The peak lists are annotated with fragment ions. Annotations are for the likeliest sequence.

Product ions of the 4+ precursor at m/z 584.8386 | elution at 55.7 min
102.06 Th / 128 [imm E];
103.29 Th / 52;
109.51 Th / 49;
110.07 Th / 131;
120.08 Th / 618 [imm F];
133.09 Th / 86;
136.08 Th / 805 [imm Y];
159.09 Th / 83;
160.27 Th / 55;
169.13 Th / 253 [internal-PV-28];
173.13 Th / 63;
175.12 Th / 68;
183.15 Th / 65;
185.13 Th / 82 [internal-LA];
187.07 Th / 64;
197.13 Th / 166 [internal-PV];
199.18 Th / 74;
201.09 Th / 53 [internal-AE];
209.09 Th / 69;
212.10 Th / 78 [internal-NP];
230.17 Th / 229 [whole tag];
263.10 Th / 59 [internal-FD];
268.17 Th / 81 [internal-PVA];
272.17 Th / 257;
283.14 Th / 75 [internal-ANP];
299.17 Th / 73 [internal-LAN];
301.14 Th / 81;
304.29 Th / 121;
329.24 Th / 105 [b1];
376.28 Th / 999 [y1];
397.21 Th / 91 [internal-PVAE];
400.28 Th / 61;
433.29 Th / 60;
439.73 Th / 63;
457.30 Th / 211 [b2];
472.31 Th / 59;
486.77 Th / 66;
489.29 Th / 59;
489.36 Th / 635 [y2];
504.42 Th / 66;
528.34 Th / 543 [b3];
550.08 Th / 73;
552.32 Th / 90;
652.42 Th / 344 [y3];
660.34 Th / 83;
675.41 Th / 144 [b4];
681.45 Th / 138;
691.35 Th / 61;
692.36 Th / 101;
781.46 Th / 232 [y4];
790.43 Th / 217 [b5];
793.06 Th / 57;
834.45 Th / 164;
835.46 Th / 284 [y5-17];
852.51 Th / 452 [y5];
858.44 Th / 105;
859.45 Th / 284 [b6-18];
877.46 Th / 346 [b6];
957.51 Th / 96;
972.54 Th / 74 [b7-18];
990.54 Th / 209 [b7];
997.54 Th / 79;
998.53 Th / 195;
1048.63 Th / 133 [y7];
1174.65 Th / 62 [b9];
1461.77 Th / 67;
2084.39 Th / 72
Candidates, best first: {"(+229.16)-VQAFDSLLANPVAEYLK(+229.16)": 0.99}
Calculated mass: 2335.3193 Da
Explained intensity: 72%
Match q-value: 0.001
Protein: Adenylyl cyclase-associated protein 1 (Cap1, Q08163)
Protein's organism: Rattus norvegicus
Neutral mass: 2335.325 Da
Specificity: one end was not made by the enzyme
Order not fixed by the main ion series: L8-A9, P11-V12

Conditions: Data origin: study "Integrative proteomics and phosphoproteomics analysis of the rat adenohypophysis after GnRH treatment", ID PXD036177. Biological source: Rattus norvegicus. Conditions of this sample: material: adenohypophysis; multiplexed conditions: negative control and GnRH (gonadorelin) treated. The proteins underwent trypsin digestion. The fragmentation method was HCD, and the measurements were made on Q Exactive HF.